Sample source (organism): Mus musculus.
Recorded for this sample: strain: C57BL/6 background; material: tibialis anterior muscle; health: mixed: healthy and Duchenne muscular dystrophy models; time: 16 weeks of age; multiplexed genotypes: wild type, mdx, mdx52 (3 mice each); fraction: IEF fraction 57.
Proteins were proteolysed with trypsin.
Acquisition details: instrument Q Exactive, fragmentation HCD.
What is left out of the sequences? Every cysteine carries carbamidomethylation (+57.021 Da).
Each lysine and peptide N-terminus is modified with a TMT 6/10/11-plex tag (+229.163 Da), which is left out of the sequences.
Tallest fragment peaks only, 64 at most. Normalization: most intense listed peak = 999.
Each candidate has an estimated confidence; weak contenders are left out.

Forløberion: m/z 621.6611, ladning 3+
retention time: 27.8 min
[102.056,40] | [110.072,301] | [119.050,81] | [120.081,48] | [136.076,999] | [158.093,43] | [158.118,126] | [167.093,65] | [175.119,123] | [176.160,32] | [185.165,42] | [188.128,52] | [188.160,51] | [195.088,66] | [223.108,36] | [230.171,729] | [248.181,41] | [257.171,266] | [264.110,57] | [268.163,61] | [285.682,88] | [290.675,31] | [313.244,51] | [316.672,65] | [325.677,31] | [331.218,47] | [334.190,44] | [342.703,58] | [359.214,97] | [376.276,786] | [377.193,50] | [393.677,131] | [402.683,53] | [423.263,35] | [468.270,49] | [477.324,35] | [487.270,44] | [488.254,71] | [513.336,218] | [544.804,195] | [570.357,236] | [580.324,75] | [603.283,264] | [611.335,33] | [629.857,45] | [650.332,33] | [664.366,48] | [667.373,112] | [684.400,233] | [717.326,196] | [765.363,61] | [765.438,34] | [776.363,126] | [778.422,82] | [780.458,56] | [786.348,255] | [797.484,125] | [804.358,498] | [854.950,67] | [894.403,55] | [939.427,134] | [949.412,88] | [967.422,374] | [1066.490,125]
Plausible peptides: {"EEDNSYVINGHK": "almost certain"}
Intensity explained: 76%
Cleavages seen: 11 of 11
Peaks accounted for:
ion	m/z
Imm-E	102.056
Imm-H	110.072
Imm-Y	136.076
int(GH-CO)	167.093
int(GH)	195.088
whole tag	230.171
y(2)++	257.171
y(3)++	285.682
a(1)	331.218
y(4)-NH3++	334.190
y(4)++	342.703
b(1)	359.214
y(1)	376.276
b(2)	488.254
y(2)	513.336
y(3)	570.357
b(3)	603.283
y(4)-NH3	667.373
y(4)	684.400
b(4)	717.326
a(5)	776.363
y(5)-NH3	780.458
b(5)-H2O	786.348
y(5)	797.484
b(5)	804.358
a(6)	939.427
b(6)-H2O	949.412
b(6)	967.422
b(7)	1066.490